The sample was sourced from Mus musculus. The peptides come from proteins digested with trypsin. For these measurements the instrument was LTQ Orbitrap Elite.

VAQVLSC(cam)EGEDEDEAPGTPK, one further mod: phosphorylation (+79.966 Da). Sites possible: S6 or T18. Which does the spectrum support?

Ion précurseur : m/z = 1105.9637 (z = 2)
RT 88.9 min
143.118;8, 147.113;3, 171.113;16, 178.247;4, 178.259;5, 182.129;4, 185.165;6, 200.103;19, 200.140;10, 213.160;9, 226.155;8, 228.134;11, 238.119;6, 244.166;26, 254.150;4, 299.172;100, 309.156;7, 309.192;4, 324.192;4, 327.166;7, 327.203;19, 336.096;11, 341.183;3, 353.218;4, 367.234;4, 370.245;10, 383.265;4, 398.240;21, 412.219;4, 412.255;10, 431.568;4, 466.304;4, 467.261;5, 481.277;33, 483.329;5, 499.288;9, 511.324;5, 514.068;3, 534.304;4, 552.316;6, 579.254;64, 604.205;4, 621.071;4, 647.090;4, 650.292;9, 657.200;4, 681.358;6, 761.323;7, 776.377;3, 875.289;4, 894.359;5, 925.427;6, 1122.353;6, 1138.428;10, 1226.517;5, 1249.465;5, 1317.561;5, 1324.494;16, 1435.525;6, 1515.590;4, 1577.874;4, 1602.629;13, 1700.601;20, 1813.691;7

The observation of y5 at 579.254, y10 at 1138.428 and y12 at 1324.494 is consistent with T18 and inconsistent with S6. Answer: T18 (VAQVLSC(cam)EGEDEDEAPGT(ph)PK).

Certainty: 0.99
Ion assignments: [(143.118, "a2"), (147.113, "y1"), (171.113, "b2"), (185.165, "int VL-CO"), (200.103, "int AQ"), (200.140, "int QV-CO"), (213.160, "int VL"), (226.155, "y2-H2O"), (228.134, "int QV"), (244.166, "y2"), (299.172, "b3"), (327.203, "y3-H3PO4"), (336.096, "int PGT(ph)"), (370.245, "a4"), (398.240, "b4"), (412.255, "int AQVL"), (481.277, "y5-H3PO4"), (483.329, "a5"), (511.324, "b5"), (552.316, "y6-H3PO4"), (579.254, "y5"), (650.292, "y6"), (681.358, "y7-H3PO4"), (761.323, "y7-H2O"), (894.359, "y8"), (925.427, "y9-H3PO4"), (1138.428, "y10"), (1226.517, "y12-H3PO4"), (1249.465, "y11-H2O"), (1317.561, "b12"), (1324.494, "y12"), (1435.525, "y13-H2O"), (1515.590, "y14-H3PO4"), (1602.629, "y15-H3PO4"), (1700.601, "y15"), (1813.691, "y16")]